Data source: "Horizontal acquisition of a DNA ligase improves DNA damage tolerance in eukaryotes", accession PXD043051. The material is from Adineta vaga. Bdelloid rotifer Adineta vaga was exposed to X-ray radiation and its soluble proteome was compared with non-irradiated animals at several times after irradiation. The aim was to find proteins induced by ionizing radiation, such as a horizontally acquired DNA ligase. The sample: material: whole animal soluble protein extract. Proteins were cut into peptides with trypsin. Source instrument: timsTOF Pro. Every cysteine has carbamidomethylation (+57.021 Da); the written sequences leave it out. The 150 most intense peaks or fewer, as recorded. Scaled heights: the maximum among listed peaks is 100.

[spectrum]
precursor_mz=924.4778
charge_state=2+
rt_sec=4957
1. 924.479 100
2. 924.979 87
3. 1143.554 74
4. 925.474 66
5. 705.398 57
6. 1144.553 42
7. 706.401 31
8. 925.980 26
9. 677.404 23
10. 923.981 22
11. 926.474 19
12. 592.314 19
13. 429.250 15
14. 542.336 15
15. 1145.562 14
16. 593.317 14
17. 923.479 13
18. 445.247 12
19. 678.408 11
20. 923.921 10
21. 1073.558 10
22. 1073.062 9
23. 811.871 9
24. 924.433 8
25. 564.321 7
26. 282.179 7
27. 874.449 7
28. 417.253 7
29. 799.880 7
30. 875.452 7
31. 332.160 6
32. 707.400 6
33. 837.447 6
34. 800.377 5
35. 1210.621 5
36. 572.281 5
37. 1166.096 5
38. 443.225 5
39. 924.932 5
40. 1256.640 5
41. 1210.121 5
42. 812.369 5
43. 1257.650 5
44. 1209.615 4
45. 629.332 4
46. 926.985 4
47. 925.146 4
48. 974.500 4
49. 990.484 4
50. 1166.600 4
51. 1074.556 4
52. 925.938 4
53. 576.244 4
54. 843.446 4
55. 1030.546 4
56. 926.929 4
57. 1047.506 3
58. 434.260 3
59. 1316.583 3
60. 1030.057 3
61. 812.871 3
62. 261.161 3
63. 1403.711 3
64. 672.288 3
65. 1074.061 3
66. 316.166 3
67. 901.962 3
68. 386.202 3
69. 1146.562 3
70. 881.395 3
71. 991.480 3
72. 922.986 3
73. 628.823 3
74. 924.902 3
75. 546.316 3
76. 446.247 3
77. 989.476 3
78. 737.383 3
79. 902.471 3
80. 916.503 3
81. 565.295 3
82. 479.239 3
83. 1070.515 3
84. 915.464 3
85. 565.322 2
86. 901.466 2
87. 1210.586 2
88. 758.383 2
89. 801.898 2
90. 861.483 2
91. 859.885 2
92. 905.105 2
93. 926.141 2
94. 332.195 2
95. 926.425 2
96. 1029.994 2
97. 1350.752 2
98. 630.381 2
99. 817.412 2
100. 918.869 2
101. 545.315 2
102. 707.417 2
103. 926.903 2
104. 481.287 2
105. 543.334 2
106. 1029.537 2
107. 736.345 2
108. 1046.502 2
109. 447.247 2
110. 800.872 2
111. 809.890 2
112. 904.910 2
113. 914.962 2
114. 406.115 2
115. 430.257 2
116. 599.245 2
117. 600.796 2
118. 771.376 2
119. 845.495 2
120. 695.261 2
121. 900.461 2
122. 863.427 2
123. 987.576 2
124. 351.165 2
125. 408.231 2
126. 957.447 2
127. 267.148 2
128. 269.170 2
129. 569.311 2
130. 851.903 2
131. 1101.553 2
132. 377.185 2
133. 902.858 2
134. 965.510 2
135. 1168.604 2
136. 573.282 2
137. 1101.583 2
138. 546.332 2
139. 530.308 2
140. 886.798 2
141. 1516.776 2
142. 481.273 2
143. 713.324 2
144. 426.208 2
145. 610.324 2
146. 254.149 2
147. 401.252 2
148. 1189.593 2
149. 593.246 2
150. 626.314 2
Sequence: YPAIFIPGDGGSQIWAR
Assignment confidence: 99%
Other contenders: n/a
Mods: none
Theoretical neutral mass: 1846.9366 Da
Error: +2.4 ppm
Cleavages seen: 8 of 16
Neutral mass: 1846.941 Da
Residues the ladder does not order: Y1-A3, G10-Q13, I14-R17
Assigned peaks:
545.315 → y4
874.449 → y8
989.476 → y9
1046.502 → y10
1143.554 → y11
572.281 → y11^2
1256.640 → y12
628.823 → y12^2
1403.711 → y13
1516.776 → y14
332.160 → b3
445.247 → b4
592.314 → b5
705.398 → b6
974.500 → b9
417.253 → a4
564.321 → a5
677.404 → a6
915.464 → precursor-H2O^2
924.479 → precursor^2
261.161 → int. IF
282.179 → int. PAI
332.195 → int. AIF
386.202 → int. GSQI
429.250 → int. PAIF
542.336 → int. PAIFI
430.257 → int. PAIF M+1
446.247 → b4 M+1
543.334 → int. PAIFI M+1
565.322 → a5 M+1
593.317 → b5 M+1
678.408 → a6 M+1
706.401 → b6 M+1
707.400 → b6 M+2
875.452 → y8 M+1
924.979 → precursor^2 M+1
925.474 → precursor^2 M+2
925.980 → precursor^2 M+3
1144.553 → y11 M+1
1145.562 → y11 M+2
1146.562 → y11 M+3
1257.650 → y12 M+1